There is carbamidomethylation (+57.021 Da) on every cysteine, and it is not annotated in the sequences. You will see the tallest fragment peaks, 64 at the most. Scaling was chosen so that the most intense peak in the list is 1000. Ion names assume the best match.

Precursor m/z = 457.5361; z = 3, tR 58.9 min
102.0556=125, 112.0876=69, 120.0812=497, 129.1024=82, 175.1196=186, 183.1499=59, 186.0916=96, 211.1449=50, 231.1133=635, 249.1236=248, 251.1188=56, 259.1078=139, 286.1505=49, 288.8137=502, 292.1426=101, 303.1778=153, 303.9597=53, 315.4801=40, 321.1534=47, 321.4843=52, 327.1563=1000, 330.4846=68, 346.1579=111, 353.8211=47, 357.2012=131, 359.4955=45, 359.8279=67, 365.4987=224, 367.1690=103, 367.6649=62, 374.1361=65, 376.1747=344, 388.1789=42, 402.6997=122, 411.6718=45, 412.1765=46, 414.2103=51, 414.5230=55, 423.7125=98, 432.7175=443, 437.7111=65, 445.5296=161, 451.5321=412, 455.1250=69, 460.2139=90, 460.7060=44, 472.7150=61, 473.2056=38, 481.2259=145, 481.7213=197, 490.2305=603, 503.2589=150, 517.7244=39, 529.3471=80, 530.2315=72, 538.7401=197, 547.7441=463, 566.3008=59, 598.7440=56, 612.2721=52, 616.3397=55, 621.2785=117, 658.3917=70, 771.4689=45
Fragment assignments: 175.1196 is y(1) | 303.1778 is y(2) | 503.2589 is y(4) | 616.3397 is y(5) | 357.2012 is y(6)++ | 490.2305 is y(8)++ | 327.1563 is y(8)+++ | 547.7441 is y(9)++ | 365.4987 is y(9)+++ | 621.2785 is y(10)++ | 414.5230 is y(10)+++ | 286.1505 is y(2)-NH3 | 414.2103 is y(3)-H2O | 481.2259 is y(8)-H2O++ | 481.7213 is y(8)-NH3++ | 538.7401 is y(9)-H2O++ | 612.2721 is y(10)-H2O++ | 259.1078 is b(2)-H2O | 374.1361 is b(3)-H2O | 102.0556 is a(1) | 249.1236 is a(2) | 451.5321 is parent-H2O+++ | 183.1499 is int(LP-CO) | 211.1449 is int(LP) | 112.0876 is imm R-NH3 | 120.0812 is imm F
Best hit: EFDDLPLAEQR and a calcium ion in place of two protons (+37.947 Da), position not fixed by the fragments
Estimated confidence: fairly confident
Source protein: Sarcoplasmic/endoplasmic reticulum calcium ATPase 1 (Atp2a1, Q8R429) | Position in protein: 657-667 | Protein's organism: Mus musculus

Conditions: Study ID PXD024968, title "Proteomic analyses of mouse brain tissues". Organism: Mus musculus. Digestion of the proteins employed trypsin. MS/MS on Q Exactive HF, fragmentation by HCD.